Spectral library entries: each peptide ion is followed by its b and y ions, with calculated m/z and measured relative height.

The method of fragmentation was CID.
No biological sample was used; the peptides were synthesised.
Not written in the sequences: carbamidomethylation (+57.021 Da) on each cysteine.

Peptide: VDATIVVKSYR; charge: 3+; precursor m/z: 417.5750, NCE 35
175.119 1% y1
213.111 1% y3^2
215.103 12% b2
277.158 1% y4^2
286.140 1% b3
326.692 1% y5^2
338.182 1% y2
376.227 1% y6^2
387.187 1% b4
425.214 1% y3
432.769 4% y7^2
483.293 8% y8^2
500.271 1% b5
518.811 100% y9^2
538.803 1% b10^2
553.309 1% y4
576.325 40% y10^2
599.340 1% b6
652.378 1% y5
698.408 1% b7
751.446 1% y6
864.530 1% y7

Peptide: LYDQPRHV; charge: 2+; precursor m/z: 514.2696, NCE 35
255.145 8% y2
277.155 34% b2
318.682 8% y5^2
376.196 30% y6^2
387.201 1% b6^2
392.182 45% b3
411.246 5% y3
455.730 48% b7^2
457.728 45% y7^2
508.299 89% y4
520.240 2% b4
617.293 2% b5
636.358 61% y5
751.385 100% y6
773.394 11% b6
910.453 5% b7
914.448 6% y7

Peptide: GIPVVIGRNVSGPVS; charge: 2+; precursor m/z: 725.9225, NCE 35
205.118 1% y2
268.166 1% b3
302.171 9% y3
359.193 21% y4
367.234 3% b4
408.222 1% y8^2
446.225 21% y5
453.780 1% b9^2
466.302 12% b5
493.275 1% y10^2
503.314 1% b10^2
542.809 1% y11^2
545.293 3% y6
546.830 1% b11^2
575.341 2% b12^2
579.386 17% b6
592.343 1% y12^2
623.867 7% b13^2
636.408 5% b7
640.870 100% y13^2
673.401 69% b14^2
697.412 5% y14^2
792.509 6% b8
815.437 7% y8
872.458 32% y9
906.552 4% b9
985.543 19% y10
1005.620 57% b10
1084.611 9% y11
1092.652 60% b11
1149.674 23% b12
1183.679 1% y12
1246.727 1% b13
1280.732 1% y13

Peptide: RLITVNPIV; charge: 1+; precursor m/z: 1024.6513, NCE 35
328.223 5% y3
383.277 6% b3
442.266 10% y4
484.324 11% b4
541.334 6% y5
583.393 27% b5
642.382 2% y6
697.436 100% b6
755.466 1% y7
794.488 18% b7
868.550 2% y8
907.572 76% b8

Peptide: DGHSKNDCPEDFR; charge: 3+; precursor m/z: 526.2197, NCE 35
155.561 1% b3^2
173.056 1% b2
175.119 2% y1
199.077 1% b4^2
219.111 1% y3^2
263.124 1% b5^2
310.115 5% b3
320.146 2% b6^2
322.187 100% y2
332.158 14% y5^2
377.659 9% b7^2
397.147 3% b4
412.174 8% y6^2
437.214 4% y3
457.675 19% b8^2
506.201 4% b9^2
566.257 3% y4
570.722 6% b10^2
590.756 2% y9^2
628.236 85% b11^2
634.272 20% y10^2
639.284 2% b6
663.310 35% y5
701.770 1% b12^2
702.802 2% y11^2
731.312 1% y12^2
754.311 5% b7
823.340 7% y6
914.342 7% b8
938.367 1% y7
1052.410 1% y8

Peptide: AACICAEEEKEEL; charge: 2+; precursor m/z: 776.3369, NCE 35
261.145 2% y2
303.112 5% b3
390.187 2% y3
416.196 3% b4
453.209 1% y7^2
518.282 11% y4
576.227 5% b5
581.747 1% b10^2
625.284 2% y10^2
646.268 20% b11^2
647.264 11% b6
647.325 11% y5
705.300 11% y11^2
710.790 100% b12^2
905.349 12% b8
905.410 12% y7
976.447 6% y8
1034.392 14% b9
1136.478 11% y9
1162.487 9% b10
1249.562 4% y10
1291.529 18% b11
1409.592 1% y11
1420.572 2% b12

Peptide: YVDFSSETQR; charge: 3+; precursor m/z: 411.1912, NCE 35
152.092 1% y2^2
175.119 5% y1
202.616 1% y3^2
263.139 100% b2
267.138 1% y4^2
303.178 5% y2
310.654 3% y5^2
354.170 4% y6^2
378.166 10% b3
427.704 1% y7^2
533.268 2% y4
534.751 3% y9^2
612.266 6% b5
620.300 1% y5
699.298 1% b6
707.332 1% y6
828.341 1% b7
969.427 1% y8

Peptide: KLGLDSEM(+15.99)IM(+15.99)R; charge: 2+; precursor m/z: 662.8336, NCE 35
242.186 9% b2
264.163 1% b5^2
299.208 4% b3
322.154 5% y2
356.162 1% y5^2
372.200 2% b7^2
412.292 10% b4
435.238 6% y3
445.718 4% b8^2
457.191 2% y7^2
502.260 4% b9^2
513.733 6% y8^2
527.319 44% b5
542.244 6% y9^2
575.778 10% b10^2
582.274 13% y4
598.786 100% y10^2
614.351 6% b6
711.316 6% y5
743.393 11% b7
798.348 54% y6
890.429 5% b8
913.375 34% y7
1003.513 6% b9
1026.459 6% y8
1083.481 47% y9
1150.548 17% b10
1196.565 38% y10